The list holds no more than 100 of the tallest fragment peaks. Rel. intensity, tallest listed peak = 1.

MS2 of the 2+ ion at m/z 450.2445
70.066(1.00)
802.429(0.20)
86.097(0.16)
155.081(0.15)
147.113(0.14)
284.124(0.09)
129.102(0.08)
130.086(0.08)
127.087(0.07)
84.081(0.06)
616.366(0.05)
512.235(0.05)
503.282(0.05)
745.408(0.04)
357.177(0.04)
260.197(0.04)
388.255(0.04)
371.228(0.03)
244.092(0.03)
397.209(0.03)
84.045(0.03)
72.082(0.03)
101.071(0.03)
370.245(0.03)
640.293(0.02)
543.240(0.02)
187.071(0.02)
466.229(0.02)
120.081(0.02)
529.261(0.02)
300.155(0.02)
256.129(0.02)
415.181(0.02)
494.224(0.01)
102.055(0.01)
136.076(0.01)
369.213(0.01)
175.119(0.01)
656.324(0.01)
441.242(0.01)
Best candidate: PGELDQIK, near certain
Formula: C39H66N10O14
Calculated monoisotopic mass: 898.4760 Da
Share of listed intensity explained: 95%
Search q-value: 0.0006
Neutral mass: 898.474 Da
Cleavage: one end was not made by the enzyme
Order not shown by the fragments: none
Peak annotations: {"Imm-P": 70.066, "Imm-E-H2O": 84.045, "Imm-K-NH3": 84.081, "Imm-L/I": 86.097, "Imm-Q": 101.071, "Imm-E": 102.055, "a2": 127.087, "y1-H2O": 129.102, "y1-NH3": 130.086, "y1": 147.113, "b2": 155.081, "internal GE": 187.071, "internal DQ": 244.092, "a3": 256.129, "y2": 260.197, "b3": 284.124, "internal GEL": 300.155, "internal LDQ": 357.177, "a4": 369.213, "y3-H2O": 370.245, "y3-NH3": 371.228, "y3": 388.255, "b4": 397.209, "internal GELD": 415.181, "parent-H2O^2": 441.242, "b5-H2O": 494.224, "y4": 503.282, "b5": 512.235, "y5": 616.366, "b6": 640.293, "y6": 745.408, "y7": 802.429}

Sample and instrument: Enzyme used for proteolysis: trypsin. Instrument used: Q Exactive. Fragmentation used: HCD.